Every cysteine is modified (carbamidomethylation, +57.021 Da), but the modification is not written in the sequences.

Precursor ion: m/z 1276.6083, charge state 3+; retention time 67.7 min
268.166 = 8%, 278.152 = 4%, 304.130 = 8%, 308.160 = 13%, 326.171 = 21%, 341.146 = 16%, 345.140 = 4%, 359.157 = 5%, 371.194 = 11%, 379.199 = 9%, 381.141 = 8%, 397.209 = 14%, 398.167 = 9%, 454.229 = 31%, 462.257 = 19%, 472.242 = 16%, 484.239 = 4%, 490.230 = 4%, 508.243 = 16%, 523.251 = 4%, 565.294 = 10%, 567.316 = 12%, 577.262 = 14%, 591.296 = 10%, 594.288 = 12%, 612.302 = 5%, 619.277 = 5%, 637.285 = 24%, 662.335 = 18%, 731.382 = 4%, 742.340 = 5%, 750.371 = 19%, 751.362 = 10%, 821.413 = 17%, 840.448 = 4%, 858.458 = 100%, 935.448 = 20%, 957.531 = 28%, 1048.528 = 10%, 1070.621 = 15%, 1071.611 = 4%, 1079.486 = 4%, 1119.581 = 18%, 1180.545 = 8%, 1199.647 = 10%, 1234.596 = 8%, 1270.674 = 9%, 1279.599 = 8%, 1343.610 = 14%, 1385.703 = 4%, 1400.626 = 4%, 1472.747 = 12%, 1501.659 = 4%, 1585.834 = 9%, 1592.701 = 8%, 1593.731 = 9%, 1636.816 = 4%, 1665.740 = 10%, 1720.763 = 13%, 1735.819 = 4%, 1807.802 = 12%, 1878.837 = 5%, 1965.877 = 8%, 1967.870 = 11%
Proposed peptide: RLGFEQNSM[Oxidation]TYGTYASYSAVISDAELVPVAESVEK
Reliability: 0.90
Calculated mass: 3826.8248 Da
Explained intensity: 44%
Bond coverage: 17 of 34
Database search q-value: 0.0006
Protein match: Uncharacterized peptidase YqhT (yqhT, P54518)
Order taken from the database: R1-Q6, N7-M9, Y14-V20, P28-V29, S32-K35
Peak assignments:
internal PVA	268.166
internal PVAE	397.209
y4	462.257
internal PVAES	484.239
y5	591.296
y6	662.335
b6	731.382
b13-H2O^2	742.340
y8-H2O	840.448
y8	858.458
y9	957.531
y10	1070.621
b9	1079.486
b10	1180.545
y11	1199.647
y24-NH3^2	1234.596
y12	1270.674
b23^2	1279.599
b11	1343.610
y13	1385.703
b12	1400.626
y14	1472.747
b13	1501.659
y15	1585.834
b17-H2O	1967.870
Likely co-fragmented peptide: GAEITISASGADENDALNALEETMK, 2+, precursor 1275.60. Ions: y2 278.152, b4 371.194, y3 379.199, b5 472.242, y4 508.243, y5 637.285, y6 750.371, y7 821.413, y8 935.448, y9 1048.528, y14 1592.701, y16 1720.763, y17 1807.802, y18 1878.837, y19 1965.877

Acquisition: Source organism: Bacillus subtilis. Sample conditions: extract: phosphopeptide enrichment. Digestion of the proteins employed trypsin. Recorded on TripleTOF 5600.